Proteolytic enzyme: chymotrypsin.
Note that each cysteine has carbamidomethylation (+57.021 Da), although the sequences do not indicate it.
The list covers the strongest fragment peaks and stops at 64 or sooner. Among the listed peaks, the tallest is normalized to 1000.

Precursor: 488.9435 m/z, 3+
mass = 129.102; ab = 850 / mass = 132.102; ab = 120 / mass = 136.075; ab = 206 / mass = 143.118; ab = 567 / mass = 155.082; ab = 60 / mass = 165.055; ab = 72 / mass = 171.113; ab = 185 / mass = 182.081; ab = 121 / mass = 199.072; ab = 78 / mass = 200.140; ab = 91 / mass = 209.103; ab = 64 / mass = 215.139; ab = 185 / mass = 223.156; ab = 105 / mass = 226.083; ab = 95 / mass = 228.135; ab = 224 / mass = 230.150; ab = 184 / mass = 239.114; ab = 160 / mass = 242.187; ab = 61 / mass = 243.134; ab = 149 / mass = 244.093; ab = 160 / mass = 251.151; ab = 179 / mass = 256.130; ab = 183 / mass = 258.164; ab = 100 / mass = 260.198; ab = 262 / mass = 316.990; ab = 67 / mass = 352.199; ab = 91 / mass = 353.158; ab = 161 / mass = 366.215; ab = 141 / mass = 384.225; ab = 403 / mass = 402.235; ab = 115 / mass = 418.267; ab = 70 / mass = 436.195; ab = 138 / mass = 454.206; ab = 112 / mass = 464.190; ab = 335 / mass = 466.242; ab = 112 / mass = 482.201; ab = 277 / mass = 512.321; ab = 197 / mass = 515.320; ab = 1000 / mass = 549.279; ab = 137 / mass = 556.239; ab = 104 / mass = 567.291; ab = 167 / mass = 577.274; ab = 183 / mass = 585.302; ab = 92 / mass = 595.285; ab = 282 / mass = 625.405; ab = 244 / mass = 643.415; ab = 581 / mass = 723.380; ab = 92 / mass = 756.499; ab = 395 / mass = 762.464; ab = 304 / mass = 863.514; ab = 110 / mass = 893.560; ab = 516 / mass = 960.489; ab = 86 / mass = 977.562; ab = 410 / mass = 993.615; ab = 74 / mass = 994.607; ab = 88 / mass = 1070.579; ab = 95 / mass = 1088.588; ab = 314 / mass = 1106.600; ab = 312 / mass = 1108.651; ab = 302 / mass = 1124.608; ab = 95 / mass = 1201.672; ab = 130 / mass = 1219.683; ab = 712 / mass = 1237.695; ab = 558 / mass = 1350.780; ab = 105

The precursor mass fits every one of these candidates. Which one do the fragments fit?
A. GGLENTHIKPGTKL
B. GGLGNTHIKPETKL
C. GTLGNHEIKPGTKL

A, namely GGLENTHIKPGTKL. Matching the b and y ions to the spectrum gives 13 for A, 5 for B and 7 for C.

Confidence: 99%
Explained peaks: y(1) at 132.10 | internal-GL-CO at 143.12 | internal-PG at 155.08 | internal-GL at 171.11 | a(3) at 200.14 | internal-LE-CO at 215.14 | internal-HI-CO at 223.16 | internal-EN-H2O at 226.08 | b(3) at 228.14 | internal-TK at 230.15 | internal-TH at 239.11 | y(2)-H2O at 242.19 | internal-LE at 243.13 | internal-EN at 244.09 | internal-HI at 251.15 | internal-PGT at 256.13 | y(5)^2 at 258.16 | y(2) at 260.20 | internal-THI at 352.20 | internal-NTH at 353.16 | internal-KPGT at 384.23 | y(4) at 418.27 | internal-NTHI at 466.24 | internal-ENTH at 482.20 | y(5) at 515.32 | y(6)-H2O at 625.41 | y(6) at 643.42 | y(7) at 756.50 | y(8) at 893.56 | y(9) at 994.61 | y(10) at 1108.65 | y(11)-H2O at 1219.68 | y(11) at 1237.70 | y(12) at 1350.78